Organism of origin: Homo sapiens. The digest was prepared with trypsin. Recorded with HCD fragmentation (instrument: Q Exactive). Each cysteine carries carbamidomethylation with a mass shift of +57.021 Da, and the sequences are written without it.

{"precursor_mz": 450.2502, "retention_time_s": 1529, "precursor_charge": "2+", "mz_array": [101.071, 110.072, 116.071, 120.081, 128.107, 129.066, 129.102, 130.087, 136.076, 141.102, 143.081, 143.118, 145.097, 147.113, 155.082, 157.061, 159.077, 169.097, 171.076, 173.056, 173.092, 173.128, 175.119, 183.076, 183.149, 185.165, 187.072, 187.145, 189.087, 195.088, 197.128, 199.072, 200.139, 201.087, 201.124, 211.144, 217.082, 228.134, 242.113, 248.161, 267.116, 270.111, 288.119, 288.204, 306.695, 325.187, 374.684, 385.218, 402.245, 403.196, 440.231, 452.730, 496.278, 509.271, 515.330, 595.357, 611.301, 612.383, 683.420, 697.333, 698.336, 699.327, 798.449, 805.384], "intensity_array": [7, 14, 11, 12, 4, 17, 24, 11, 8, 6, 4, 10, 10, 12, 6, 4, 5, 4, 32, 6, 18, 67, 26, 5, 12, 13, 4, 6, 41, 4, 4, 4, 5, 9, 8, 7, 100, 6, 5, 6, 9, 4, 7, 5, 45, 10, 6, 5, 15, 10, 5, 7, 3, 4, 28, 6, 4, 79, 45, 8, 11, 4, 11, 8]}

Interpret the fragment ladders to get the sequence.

Given a precursor m/z of 450.2502 and a charge of 2+, the neutral mass equals 898.486 Da.

Starting from water plus a proton (19.018), the y series reads from the C-terminus:
y1 175.119: +156.101 = R
y2 288.204: +113.085 = L/I
y3 402.245: +114.041 = N
y4 515.330: +113.085 = L/I
y5 612.383: +97.053 = P
y6 683.420: +71.037 = A
y7 798.449: +115.029 = D
Remainder from the last y ion to MH+: 101.04 = T

From a start of one proton (1.007), the b ions read from the N-terminal end:
b2 217.082: +216.075 = possibly D + T, or E + S (order not shown)
b3 288.119: +71.037 = A

We match the spectrum to TDAPLNIR, calculated mass 898.487 Da. The steps do not tell L from I, so the letters chosen there are not shown by the ladders.

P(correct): 0.99
Fragment assignments: 141.102 (AP-CO internal); 159.077 (DA-CO internal); 169.097 (AP internal); 175.119 (y1); 183.149 (PL-CO internal); 187.072 (DA internal); 189.087 (a2); 199.072 (b2-H2O); 200.139 (LN-CO internal); 211.144 (PL internal); 217.082 (b2); 228.134 (LN internal); 270.111 (b3-H2O); 288.119 (b3); 288.204 (y2); 306.695 (y5++); 325.187 (PLN internal); 385.218 (y3-NH3); 402.245 (y3); 515.330 (y4); 595.357 (y5-NH3); 612.383 (y5); 683.420 (y6); 798.449 (y7)